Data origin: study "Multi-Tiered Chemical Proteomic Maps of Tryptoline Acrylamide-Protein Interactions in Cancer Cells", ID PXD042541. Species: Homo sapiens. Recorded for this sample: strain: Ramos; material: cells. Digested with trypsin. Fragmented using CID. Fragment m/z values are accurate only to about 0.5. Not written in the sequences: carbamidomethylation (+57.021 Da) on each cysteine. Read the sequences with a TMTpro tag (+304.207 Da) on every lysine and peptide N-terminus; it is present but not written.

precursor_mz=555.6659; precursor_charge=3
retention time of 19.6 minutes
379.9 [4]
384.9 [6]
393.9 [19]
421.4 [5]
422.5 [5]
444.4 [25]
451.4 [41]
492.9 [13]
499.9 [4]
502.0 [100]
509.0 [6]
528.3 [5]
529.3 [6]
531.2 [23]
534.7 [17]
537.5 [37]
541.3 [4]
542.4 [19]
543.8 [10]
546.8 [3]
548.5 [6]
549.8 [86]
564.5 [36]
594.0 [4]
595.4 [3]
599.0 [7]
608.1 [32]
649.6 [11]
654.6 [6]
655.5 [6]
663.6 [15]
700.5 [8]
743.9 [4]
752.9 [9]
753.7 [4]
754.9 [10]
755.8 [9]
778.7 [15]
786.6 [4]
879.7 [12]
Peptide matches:
1. ATATHTDVLK, near certain, 99%
PTMs: only the fixed ones; Formula: C61[13C]14H127N15[15N]4O22; Theoretical neutral mass: 1663.9754 Da; Cleavages seen: 7 of 9; Source protein: Nucleolar protein 6 (NOL6, Q9H6R4); Position in protein: 779-788; Protein's organism: Homo sapiens
Fragment assignments:
- 451.4: y1
- 564.5: y2
- 663.6: y3
- 778.7: y4
- 879.7: y5
- 509.0: y6(2+)
- 548.5: b3
- 649.6: b4
- 786.6: b5
- 393.9: b5(2+)
- 444.4: b6(2+)
- 502.0: b7(2+)
- 608.1: b9(2+)
- 499.9: y6-H2O(2+)
- 384.9: b5-H2O(2+)
- 492.9: b7-H2O(2+)
- 542.4: b8-H2O(2+)
- 549.8: precursor-H2O(3+)